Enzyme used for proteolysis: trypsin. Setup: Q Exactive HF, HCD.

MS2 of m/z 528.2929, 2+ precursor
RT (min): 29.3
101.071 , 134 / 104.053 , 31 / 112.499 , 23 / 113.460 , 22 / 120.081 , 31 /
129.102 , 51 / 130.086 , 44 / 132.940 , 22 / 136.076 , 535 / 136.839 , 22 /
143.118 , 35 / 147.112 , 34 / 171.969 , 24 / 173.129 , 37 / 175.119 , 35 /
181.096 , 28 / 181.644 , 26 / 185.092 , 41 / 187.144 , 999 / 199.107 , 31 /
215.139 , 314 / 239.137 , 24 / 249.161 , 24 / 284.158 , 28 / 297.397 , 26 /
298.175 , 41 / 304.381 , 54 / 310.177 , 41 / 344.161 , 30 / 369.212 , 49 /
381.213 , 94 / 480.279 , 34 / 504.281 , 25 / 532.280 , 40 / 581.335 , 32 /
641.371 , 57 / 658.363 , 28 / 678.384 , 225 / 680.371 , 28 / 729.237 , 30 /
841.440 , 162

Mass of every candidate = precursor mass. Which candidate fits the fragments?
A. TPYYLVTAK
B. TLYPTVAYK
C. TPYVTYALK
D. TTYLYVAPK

Answer B: TLYPTVAYK. Compare the matched b and y ions: 2 for A, 8 for B, 3 for C and 1 for D.

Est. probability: 0.95
Peaks accounted for: {"129.102": "y1-18", "130.086": "y1-17", "136.076": "imm(Y)", "147.112": "y1", "181.096": "PT-18 internal", "187.144": "a2", "199.107": "PT internal", "215.139": "b2", "298.175": "PTV internal", "310.177": "y2", "369.212": "PTVA internal", "381.213": "y3", "480.279": "y4", "581.335": "y5", "678.384": "y6", "841.440": "y7"}